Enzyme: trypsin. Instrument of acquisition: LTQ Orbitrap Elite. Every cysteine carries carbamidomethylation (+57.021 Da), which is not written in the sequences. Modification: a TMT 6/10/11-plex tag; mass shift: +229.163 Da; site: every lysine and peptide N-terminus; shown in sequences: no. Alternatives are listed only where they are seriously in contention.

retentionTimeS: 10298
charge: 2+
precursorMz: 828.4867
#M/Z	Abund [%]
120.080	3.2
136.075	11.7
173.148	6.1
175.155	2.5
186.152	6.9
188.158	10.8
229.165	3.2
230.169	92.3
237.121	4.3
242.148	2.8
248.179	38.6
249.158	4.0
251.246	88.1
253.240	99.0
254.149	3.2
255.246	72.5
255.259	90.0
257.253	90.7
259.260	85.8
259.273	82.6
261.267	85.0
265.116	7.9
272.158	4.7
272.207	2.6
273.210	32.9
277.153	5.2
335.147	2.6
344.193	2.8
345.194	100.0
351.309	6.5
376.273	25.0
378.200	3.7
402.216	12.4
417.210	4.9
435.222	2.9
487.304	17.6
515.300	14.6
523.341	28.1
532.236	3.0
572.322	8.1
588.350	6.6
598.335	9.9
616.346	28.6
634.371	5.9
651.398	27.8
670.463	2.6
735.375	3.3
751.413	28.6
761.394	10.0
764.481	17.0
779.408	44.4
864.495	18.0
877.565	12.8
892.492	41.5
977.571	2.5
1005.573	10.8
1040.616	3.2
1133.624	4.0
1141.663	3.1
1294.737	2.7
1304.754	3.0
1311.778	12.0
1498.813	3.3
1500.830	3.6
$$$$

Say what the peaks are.
mz,ion
376.27,y1 +K
523.34,y2 +F
651.40,y3 +Q
764.48,y4 +I
877.57,y5 +L
1141.66,y7 +TY
1311.78,y9 +GL
345.19,b1 +N[+0.9840]
402.22,b2 +G
515.30,b3 +L
616.35,b4 +T
779.41,b5 +Y
892.49,b6 +L
1005.57,b7 +I
1133.62,b8 +Q
634.37,y3-NH3
598.34,b4-H2O
761.39,b5-H2O
487.30,a3
588.35,a4
751.41,a5
864.50,a6
254.15,internal GLT-H2O
272.16,internal GLT
378.20,internal LTY
435.22,internal GLTY
120.08,immonium F
136.08,immonium Y
230.17,tag ion

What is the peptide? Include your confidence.
N[+0.9840]GLTYLIQFK
Estimated probability: 99%

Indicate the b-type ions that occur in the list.
b1, b2, b3, b4, b5, b6, b7 and b8.